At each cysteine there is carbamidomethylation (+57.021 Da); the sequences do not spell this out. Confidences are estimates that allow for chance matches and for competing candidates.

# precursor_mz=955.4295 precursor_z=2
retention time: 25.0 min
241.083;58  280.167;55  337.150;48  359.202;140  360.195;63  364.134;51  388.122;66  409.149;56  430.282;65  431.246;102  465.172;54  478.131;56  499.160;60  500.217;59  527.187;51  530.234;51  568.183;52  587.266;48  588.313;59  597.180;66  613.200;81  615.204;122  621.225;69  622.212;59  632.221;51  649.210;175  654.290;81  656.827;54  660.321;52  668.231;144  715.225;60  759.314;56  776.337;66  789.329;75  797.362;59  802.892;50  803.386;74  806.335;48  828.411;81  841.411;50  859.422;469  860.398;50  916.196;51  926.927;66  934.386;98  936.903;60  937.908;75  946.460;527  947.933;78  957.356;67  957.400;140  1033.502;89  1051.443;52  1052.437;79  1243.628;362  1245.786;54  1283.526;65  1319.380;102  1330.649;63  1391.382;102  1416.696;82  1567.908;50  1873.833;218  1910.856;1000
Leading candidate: GCSTSSSPLSSPSSSAAPSR, 90%
Chemical formula: C74H124N24O33S
Theoretical neutral mass: 1908.8483 Da
Matched intensity: 31%
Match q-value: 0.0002
Measured neutral mass: 1908.844 Da
Ion assignments:
241.083;58 [n/a]  280.167;55 [n/a]  337.150;48 [n/a]  359.202;140 [y3]  360.195;63 [n/a]  364.134;51 [n/a]  388.122;66 [b4-18]  409.149;56 [n/a]  430.282;65 [n/a]  431.246;102 [n/a]  465.172;54 [n/a]  478.131;56 [n/a]  499.160;60 [n/a]  500.217;59 [n/a]  527.187;51 [n/a]  530.234;51 [n/a]  568.183;52 [n/a]  587.266;48 [n/a]  588.313;59 [y6]  597.180;66 [n/a]  613.200;81 [n/a]  615.204;122 [n/a]  621.225;69 [n/a]  622.212;59 [n/a]  632.221;51 [n/a]  649.210;175 [n/a]  654.290;81 [n/a]  656.827;54 [y14-18^2+]  660.321;52 [n/a]  668.231;144 [n/a]  715.225;60 [n/a]  759.314;56 [n/a]  776.337;66 [n/a]  789.329;75 [n/a]  797.362;59 [n/a]  802.892;50 [n/a]  803.386;74 [y17^2+]  806.335;48 [n/a]  828.411;81 [n/a]  841.411;50 [y9-18]  859.422;469 [y9]  860.398;50 [n/a]  916.196;51 [n/a]  926.927;66 [y19^2+]  934.386;98 [n/a]  936.903;60 [n/a]  937.908;75 [n/a]  946.460;527 [y10]  947.933;78 [n/a]  957.356;67 [n/a]  957.400;140 [n/a]  1033.502;89 [y11]  1051.443;52 [b11]  1052.437;79 [n/a]  1243.628;362 [y13]  1245.786;54 [n/a]  1283.526;65 [n/a]  1319.380;102 [n/a]  1330.649;63 [y14]  1391.382;102 [n/a]  1416.696;82 [n/a]  1567.908;50 [n/a]  1873.833;218 [n/a]  1910.856;1000 [n/a]

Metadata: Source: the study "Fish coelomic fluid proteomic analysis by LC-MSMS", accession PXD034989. Proteolysis was carried out with trypsin. Mass spectrometer used: timsTOF Pro.